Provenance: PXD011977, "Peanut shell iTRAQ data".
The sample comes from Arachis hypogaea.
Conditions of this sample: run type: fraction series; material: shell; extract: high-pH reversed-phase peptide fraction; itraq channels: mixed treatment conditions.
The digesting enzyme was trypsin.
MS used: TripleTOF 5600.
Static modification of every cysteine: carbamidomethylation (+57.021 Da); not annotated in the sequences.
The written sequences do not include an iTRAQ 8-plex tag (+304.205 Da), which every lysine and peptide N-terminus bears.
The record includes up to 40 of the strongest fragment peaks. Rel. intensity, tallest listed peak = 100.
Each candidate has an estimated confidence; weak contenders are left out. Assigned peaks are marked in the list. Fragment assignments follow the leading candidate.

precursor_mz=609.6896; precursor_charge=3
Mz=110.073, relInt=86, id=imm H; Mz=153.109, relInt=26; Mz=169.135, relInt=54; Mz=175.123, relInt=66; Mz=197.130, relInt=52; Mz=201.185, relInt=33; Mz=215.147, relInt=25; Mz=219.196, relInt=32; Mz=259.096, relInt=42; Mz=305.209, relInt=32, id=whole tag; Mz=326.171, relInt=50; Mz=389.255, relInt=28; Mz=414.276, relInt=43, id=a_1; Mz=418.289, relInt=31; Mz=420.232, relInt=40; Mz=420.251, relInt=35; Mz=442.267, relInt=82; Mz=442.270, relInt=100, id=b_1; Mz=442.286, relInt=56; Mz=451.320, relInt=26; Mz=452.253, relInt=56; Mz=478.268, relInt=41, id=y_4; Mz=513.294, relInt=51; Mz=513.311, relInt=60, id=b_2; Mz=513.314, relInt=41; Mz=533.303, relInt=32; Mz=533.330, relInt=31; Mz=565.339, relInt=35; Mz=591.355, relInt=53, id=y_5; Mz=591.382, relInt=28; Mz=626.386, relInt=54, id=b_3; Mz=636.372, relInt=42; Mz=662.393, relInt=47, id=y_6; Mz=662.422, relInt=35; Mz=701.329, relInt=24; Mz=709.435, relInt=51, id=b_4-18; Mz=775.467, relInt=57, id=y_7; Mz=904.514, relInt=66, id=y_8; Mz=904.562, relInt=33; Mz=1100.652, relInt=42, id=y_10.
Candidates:
1) HALTPVELALGFVR	0.99
Modified residues: only the fixed ones
Theoretical neutral mass: 1826.0721 Da
Matched intensity: 40%
Bond coverage: 9 of 13
Order not shown by the fragments: P5-V6, G11-R14